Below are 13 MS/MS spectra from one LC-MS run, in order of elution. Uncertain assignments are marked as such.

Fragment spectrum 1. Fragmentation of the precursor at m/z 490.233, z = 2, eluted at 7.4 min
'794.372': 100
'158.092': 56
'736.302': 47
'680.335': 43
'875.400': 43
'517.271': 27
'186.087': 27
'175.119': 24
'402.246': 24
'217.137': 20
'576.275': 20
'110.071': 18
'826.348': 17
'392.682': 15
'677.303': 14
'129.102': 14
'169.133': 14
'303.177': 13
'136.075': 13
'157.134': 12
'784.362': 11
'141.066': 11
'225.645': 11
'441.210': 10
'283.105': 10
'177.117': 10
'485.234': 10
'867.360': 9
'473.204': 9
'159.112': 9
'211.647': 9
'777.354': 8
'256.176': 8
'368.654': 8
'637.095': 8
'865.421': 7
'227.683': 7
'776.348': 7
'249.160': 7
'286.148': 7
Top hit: NANYDVQR
Match probability: 0.99
PTMs: none
Calculated mass: 978.4519 Da
Matched intensity: 49%
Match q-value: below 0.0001
Termini: one end was not made by the enzyme
Peak annotations:
175.119	y1
303.177	y2
402.246	y3
517.271	y4
680.335	y5
794.372	y6
865.421	y7
186.087	b2
286.148	y2-17
777.354	y6-17
283.105	b3-17
158.092	a2
136.075	imm Y

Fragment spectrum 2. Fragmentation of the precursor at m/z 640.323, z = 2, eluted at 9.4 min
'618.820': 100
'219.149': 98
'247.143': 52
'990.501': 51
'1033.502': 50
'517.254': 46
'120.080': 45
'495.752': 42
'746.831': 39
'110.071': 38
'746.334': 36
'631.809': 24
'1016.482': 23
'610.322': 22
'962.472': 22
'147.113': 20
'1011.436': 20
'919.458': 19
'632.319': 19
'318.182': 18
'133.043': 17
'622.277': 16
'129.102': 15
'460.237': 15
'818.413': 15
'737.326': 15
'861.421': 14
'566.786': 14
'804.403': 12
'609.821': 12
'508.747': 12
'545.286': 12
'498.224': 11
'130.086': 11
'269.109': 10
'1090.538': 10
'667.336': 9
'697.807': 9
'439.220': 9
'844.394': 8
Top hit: FVATGHGK(+43.01)YEK
Match probability: 0.90
PTMs: carbamylation on K8
Calculated mass: 1278.6357 Da
Matched intensity: 55%
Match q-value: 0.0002
Peak annotations:
147.113	y1
439.220	y3
610.322	y4
667.336	y5
804.403	y6
861.421	y7
962.472	y8
1033.502	y9
517.254	y9^2
566.786	y10^2
247.143	b2
318.182	b3
129.102	y1-18
130.086	y1-17
844.394	y7-17
1016.482	y9-17
508.747	y9-17^2
219.149	a2
631.809	p-17^2
110.071	imm H
120.080	imm F

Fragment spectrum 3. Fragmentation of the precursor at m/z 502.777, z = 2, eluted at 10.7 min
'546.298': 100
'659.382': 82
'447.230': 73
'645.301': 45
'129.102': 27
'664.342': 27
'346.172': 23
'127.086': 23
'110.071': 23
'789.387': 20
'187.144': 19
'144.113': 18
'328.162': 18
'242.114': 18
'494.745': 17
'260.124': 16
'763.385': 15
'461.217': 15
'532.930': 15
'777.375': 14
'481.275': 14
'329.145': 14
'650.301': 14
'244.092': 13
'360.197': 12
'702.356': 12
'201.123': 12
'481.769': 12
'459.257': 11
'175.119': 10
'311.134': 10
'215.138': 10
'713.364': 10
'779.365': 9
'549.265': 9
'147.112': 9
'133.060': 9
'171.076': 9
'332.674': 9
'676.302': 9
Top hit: SSK(+43.01)LVSANR
Match probability: 0.75
Competing matches: (+43.01)-SSKLVSANR 0.10
The peaks do not settle the modification site.
Peak annotations (first sequence):
175.119	y1
360.197	y3
447.230	y4
546.298	y5
659.382	y6
346.172	b3
459.257	b4
328.162	b3-18
329.145	b3-17

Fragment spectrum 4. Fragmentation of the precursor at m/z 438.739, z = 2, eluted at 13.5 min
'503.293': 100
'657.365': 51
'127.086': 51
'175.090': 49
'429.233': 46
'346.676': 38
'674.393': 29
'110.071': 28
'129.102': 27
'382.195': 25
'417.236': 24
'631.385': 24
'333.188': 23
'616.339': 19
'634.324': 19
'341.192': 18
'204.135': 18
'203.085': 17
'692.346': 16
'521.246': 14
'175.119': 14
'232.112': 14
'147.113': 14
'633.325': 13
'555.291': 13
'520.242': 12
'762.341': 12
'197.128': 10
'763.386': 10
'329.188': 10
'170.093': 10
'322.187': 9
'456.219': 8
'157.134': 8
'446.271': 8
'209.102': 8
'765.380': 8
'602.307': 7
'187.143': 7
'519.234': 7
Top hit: AMK(+43.01)GLGTR
Match probability: 0.90
PTMs: carbamylation on K3
Calculated mass: 875.4647 Da
Matched intensity: 36%
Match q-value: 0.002
Peak annotations:
175.119	y1
333.188	y3
446.271	y4
503.293	y5
674.393	y6
203.085	b2
657.365	y6-17
329.188	y6-17^2
175.090	a2

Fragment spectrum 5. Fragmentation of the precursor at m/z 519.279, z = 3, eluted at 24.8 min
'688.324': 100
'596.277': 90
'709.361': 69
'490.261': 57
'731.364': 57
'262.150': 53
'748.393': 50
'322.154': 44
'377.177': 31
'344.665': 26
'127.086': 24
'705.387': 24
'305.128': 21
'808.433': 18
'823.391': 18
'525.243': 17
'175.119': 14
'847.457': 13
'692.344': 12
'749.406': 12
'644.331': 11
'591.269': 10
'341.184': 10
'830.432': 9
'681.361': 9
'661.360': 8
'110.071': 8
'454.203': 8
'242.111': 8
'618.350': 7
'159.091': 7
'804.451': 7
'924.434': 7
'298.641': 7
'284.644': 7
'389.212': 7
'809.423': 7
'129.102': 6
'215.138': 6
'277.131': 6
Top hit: STHQAAIVSK(+43.01)IDSR
Match probability: 0.90
PTMs: carbamylation on K10
Calculated mass: 1554.8114 Da
Matched intensity: 58%
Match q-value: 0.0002
Peak annotations:
175.119	y1
262.150	y2
377.177	y3
490.261	y4
661.360	y5
748.393	y6
847.457	y7
454.203	b4
525.243	b5
596.277	b6
298.641	b6^2
709.361	b7
808.433	b8
644.331	y5-17
731.364	y6-17
830.432	y7-17
681.361	a7
110.071	imm H

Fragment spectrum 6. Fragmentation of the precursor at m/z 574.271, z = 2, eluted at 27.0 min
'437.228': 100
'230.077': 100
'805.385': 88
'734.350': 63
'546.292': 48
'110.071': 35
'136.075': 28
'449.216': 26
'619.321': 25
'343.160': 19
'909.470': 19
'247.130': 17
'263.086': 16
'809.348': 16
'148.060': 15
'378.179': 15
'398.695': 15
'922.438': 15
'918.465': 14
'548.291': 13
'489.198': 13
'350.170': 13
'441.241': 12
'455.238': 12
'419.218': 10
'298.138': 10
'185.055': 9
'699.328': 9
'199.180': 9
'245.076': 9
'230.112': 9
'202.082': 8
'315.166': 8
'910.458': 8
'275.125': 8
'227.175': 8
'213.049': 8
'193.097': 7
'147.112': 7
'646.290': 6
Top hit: DNIADAVAC(+57.02)AK
Match probability: 0.99
PTMs: carbamidomethylation on C9
Calculated mass: 1146.5339 Da
Matched intensity: 45%
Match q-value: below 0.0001
Termini: one end was not made by the enzyme
Peak annotations:
147.112	y1
378.179	y3
449.216	y4
619.321	y6
734.350	y7
805.385	y8
918.465	y9
230.077	b2
343.160	b3
699.328	b7
213.049	b2-17
202.082	a2
315.166	a3

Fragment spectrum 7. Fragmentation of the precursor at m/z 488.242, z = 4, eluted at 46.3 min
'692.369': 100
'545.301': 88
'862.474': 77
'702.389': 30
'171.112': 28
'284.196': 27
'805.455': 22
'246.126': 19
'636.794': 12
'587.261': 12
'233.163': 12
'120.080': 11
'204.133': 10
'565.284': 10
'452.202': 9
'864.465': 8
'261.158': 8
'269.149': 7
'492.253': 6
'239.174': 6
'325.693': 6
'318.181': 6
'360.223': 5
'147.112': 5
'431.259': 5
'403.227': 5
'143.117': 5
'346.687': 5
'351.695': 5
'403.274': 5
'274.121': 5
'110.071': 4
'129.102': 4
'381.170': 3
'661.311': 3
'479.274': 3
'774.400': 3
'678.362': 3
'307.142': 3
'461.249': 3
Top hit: GWHAIIVDGHSVEELC(+57.02)K
Match probability: 0.90
PTMs: carbamidomethylation on C16
Calculated mass: 1948.9465 Da
Matched intensity: 10%
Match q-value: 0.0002
Termini: one end was not made by the enzyme
Peak annotations:
147.112	y1
307.142	y2
587.261	y10^2
636.794	y11^2
452.202	b4
565.284	b5
129.102	y1-18
110.071	imm H

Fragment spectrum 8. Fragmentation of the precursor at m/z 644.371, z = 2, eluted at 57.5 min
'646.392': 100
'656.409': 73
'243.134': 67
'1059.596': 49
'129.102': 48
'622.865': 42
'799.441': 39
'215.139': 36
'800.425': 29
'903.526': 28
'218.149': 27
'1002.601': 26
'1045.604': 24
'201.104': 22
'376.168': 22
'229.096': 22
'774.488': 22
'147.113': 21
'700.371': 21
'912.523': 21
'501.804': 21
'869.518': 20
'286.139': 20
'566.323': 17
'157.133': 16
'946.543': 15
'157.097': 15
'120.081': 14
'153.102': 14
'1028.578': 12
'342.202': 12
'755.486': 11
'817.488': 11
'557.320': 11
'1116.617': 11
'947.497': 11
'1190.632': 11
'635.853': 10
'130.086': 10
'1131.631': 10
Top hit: no peptide assigned

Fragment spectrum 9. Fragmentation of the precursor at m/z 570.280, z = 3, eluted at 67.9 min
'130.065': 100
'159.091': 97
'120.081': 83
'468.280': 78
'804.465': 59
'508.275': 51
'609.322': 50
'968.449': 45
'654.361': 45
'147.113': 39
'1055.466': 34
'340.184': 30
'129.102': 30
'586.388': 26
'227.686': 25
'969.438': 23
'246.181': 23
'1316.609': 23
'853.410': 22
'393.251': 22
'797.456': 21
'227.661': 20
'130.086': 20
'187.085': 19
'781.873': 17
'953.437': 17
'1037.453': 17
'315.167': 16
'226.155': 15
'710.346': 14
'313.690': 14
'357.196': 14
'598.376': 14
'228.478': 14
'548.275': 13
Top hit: KPELWSDN(-17.03)FTDFVK
Match probability: 0.75
Peak annotations:
147.113	y1
246.181	y2
393.251	y3
508.275	y4
609.322	y5
853.410	y7
968.449	y8
1055.466	y9
226.155	b2
468.280	b4
654.361	b5
953.437	b8
781.873	b13^2
129.102	y1-18
130.086	y1-17
1037.453	y9-18
340.184	int(PEL)
120.081	imm F
159.091	imm W

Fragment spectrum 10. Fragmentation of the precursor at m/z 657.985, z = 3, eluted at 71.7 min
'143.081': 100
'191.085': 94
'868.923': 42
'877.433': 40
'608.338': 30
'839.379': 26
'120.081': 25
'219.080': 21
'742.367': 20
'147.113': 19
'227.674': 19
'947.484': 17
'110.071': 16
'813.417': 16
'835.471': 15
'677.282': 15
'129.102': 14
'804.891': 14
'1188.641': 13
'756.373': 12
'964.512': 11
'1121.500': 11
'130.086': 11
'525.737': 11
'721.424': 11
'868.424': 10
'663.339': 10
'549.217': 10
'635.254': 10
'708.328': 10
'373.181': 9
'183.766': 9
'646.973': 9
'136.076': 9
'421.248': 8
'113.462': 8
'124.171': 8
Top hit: SMQNWHQ(-17.03)LENLSNFIK
Match probability: 0.60
Competing matches: SMQN(-17.03)WHQLENLSNFIK 0.10
The peaks do not settle the modification site.
Peak annotations (first sequence):
147.113	y1
608.338	y5
721.424	y6
835.471	y7
964.512	y8
1188.641	y10
663.339	y11^2
756.373	y12^2
813.417	y13^2
877.433	y14^2
219.080	b2
129.102	y1-18
130.086	y1-17
947.484	y8-17
804.891	y13-17^2
868.424	y14-18^2
868.923	y14-17^2
191.085	a2
549.217	int(NWHQ(-17.03))
110.071	imm H
120.081	imm F

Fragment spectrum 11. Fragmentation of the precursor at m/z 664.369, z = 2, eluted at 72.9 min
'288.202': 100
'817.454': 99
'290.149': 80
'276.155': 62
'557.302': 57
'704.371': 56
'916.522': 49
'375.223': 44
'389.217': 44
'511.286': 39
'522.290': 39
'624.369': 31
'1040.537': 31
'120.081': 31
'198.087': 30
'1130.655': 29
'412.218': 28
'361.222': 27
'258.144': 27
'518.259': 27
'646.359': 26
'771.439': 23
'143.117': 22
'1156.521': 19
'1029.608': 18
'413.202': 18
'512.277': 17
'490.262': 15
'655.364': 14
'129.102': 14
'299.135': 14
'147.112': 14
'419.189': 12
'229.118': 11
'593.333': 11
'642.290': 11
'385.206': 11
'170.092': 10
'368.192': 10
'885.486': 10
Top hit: QS(-18.01)TLVLFPGDLR
Match probability: 0.80
Competing matches: QST(-18.01)LVLFPGDLR 0.05
The peaks do not settle the modification site.
Peak annotations (first sequence):
288.202	y2
557.302	y5
704.371	y6
817.454	y7
916.522	y8
1029.608	y9
1130.655	y10
198.087	b2
299.135	b3
412.218	b4
511.286	b5
624.369	b6
771.439	b7
1040.537	b10
170.092	a2
655.364	p-18^2
229.118	int(DL)
120.081	imm F

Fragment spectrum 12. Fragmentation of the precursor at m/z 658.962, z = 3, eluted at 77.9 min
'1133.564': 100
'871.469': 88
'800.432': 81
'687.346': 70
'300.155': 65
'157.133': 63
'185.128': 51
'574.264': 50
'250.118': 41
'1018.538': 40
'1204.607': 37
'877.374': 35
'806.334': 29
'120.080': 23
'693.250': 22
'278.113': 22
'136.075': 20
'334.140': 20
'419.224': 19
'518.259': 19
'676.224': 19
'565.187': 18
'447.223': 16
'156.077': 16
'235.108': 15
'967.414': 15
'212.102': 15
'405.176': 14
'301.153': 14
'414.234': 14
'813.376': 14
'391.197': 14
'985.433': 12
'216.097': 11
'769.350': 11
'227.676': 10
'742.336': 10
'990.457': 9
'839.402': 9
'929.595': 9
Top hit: NYISQYSEIAIQMM(+15.99)MH
Match probability: 0.40
Competing matches: NYISQYSEIAIQM(+15.99)MMH 0.30; NYISQYSEIAIQMMM(+15.99)H 0.30
The peaks do not settle the modification site.
Peak annotations (first sequence):
156.077	y1
565.187	y4
693.250	y5
806.334	y6
877.374	y7
990.457	y8
278.113	b2
391.197	b3
769.350	b6
985.433	b8
676.224	y5-17
742.336	y6-64
813.376	y7-64
967.414	b8-18
250.118	a2
136.075	imm Y

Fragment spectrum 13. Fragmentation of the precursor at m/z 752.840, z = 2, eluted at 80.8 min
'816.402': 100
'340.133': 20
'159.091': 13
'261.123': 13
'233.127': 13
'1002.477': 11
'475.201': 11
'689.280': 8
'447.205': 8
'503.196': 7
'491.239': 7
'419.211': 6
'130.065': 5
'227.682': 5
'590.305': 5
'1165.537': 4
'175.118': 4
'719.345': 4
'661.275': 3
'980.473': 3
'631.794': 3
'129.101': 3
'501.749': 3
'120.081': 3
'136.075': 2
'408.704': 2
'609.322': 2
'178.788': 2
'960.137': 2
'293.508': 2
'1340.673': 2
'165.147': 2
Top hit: C(+39.99)VPYWPEVGMQR
Match probability: 0.75
Peak annotations:
175.118	y1
491.239	y4
590.305	y5
719.345	y6
816.402	y7
408.704	y7^2
1002.477	y8
501.749	y8^2
1165.537	y9
631.794	y10^2
340.133	b3
503.196	b4
689.280	b5
475.201	a4
661.275	a5
233.127	int(PY-28)
261.123	int(PY)
136.075	imm Y
159.091	imm W

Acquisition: This sample is of Homo sapiens origin. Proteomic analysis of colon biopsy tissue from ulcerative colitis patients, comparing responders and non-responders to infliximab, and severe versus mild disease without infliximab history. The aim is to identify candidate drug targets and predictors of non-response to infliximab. Sample conditions: material: colon biopsy tissue; clinical group: severe ulcerative colitis; treatment: none (no infliximab history). Cleavage enzyme: trypsin. Measured on Orbitrap Exploris 480 (HCD).